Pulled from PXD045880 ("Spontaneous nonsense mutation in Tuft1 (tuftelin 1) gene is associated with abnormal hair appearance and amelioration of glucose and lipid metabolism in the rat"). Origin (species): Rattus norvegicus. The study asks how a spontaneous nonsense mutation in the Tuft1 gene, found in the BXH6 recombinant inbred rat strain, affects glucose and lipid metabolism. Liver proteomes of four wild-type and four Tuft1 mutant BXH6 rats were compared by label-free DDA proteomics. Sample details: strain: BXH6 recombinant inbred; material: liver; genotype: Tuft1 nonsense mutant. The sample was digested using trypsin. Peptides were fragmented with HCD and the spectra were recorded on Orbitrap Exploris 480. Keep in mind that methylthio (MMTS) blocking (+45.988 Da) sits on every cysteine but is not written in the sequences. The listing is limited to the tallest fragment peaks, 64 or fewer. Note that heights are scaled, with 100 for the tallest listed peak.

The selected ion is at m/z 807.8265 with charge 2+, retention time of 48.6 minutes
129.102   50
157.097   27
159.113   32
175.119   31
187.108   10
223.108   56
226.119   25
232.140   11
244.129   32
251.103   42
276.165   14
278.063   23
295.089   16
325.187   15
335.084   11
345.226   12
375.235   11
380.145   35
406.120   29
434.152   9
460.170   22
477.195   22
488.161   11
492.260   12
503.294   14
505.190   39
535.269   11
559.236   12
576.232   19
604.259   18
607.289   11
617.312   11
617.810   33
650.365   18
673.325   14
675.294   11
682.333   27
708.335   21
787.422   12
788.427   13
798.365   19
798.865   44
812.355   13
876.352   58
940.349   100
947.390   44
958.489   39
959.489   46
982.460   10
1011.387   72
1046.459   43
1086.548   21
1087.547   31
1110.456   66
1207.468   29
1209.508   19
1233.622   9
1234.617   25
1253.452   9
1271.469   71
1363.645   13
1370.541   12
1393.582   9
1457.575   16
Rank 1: AGCQVVAPSDM[+15.9949]M[+15.9949]DGR
P(correct): 99%
Chemical formula: C61H103N19O24S4 | Theoretical neutral mass: 1613.6306 Da | Precursor error: +4.8 ppm | Intensity explained: 36% | Bonds covered: 7 of 14 | Order not fixed by the main ion series: A1-C3, P8-D13
Interpreted peaks: 940.349 = y8, 1011.387 = y9, 1110.456 = y10, 876.352 = y8-CH4SO, 947.390 = y9-CH4SO, 1046.459 = y10-CH4SO, 505.190 = b5, 175.119 = y1, 406.120 = b4, 278.063 = b3, 477.195 = a5, 604.259 = b6, 675.294 = b7, 335.084 = int GCQ, 488.161 = b5-NH3, 232.140 = y2, 434.152 = int GCQV
Further peaks fit a co-eluting peptide: SYEFQGNHFQVTR, 2+, precursor 806.88. Ions: 251.103 = b2, 276.165 = y2, 375.235 = y3, 380.145 = b3, 503.294 = y4, 650.365 = y5, 787.422 = y6, 958.489 = y8, 1086.548 = y9